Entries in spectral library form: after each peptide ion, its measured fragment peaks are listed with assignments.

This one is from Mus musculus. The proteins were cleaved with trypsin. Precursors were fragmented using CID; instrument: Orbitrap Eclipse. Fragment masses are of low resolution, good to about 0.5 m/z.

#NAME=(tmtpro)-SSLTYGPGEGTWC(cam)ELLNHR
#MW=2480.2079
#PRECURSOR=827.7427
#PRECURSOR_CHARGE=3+
mass/charge | Height [%] | ion
426.29 | 23 | y3
451.25 | 23 | a2
643.37 | 31 | y10^2+
652.51 | 19 | y5
693.49 | 51 | b4
699.38 | 18 | 
761.72 | 19 | 
775.66 | 21 | 
776.19 | 19 | 
776.74 | 17 | 
780.27 | 24 | 
781.32 | 23 | 
784.96 | 67 | y13^2+
792.66 | 18 | 
795.95 | 39 | 
801.34 | 26 | 
804.54 | 22 | y14-18^2+
809.82 | 25 | 
812.56 | 19 | 
813.57 | 90 | y14^2+
815.82 | 75 | 
856.50 | 47 | b5
893.54 | 41 | 
895.01 | 23 | y15^2+
913.55 | 100 | b6
914.58 | 18 | b6 13C
941.48 | 75 | y7
966.69 | 18 | 
974.72 | 23 | 
975.92 | 19 | 
992.77 | 21 | 
1102.46 | 18 | 
1127.50 | 32 | y8
1154.56 | 23 | 
1163.64 | 24 | 
1164.22 | 20 | 
1196.63 | 35 | b9
1228.37 | 18 | 
1285.59 | 32 | y10
1354.70 | 24 | b11
$$$$
Assignment confidence: 99%

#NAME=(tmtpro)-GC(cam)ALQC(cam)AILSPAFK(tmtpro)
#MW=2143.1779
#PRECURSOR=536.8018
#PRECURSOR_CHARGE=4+
mass/charge | Height [%] | ion
297.12 | 8 | b3^2+
299.78 | 63 | y2^2+
353.84 | 52 | 
383.85 | 80 | y4^2+
418.08 | 22 | 
427.36 | 39 | y5^2+
451.35 | 100 | y1
452.27 | 13 | y1 13C
452.78 | 8 | 
454.45 | 14 | 
480.49 | 16 | 
483.99 | 20 | y6^2+
486.79 | 19 | 
487.98 | 38 | 
492.47 | 17 | 
498.04 | 42 | 
513.77 | 30 | 
516.44 | 29 | 
522.32 | 8 | b2
565.50 | 25 | a3
576.11 | 34 | y8^2+
579.20 | 12 | 
582.38 | 12 | 
589.81 | 37 | b8^2+
590.45 | 20 | 
593.40 | 47 | b3
594.56 | 8 | b3 13C
598.57 | 50 | y2
646.61 | 72 | b9^2+
656.05 | 55 | y9^2+
669.47 | 9 | y3
680.96 | 23 | b10-18^2+
690.11 | 91 | b10^2+
706.49 | 20 | b4
710.86 | 7 | y10-18^2+
720.19 | 62 | y10^2+
766.46 | 13 | y4
773.79 | 28 | 
774.64 | 21 | 
834.44 | 10 | b5
$$$$
Assignment confidence: 99%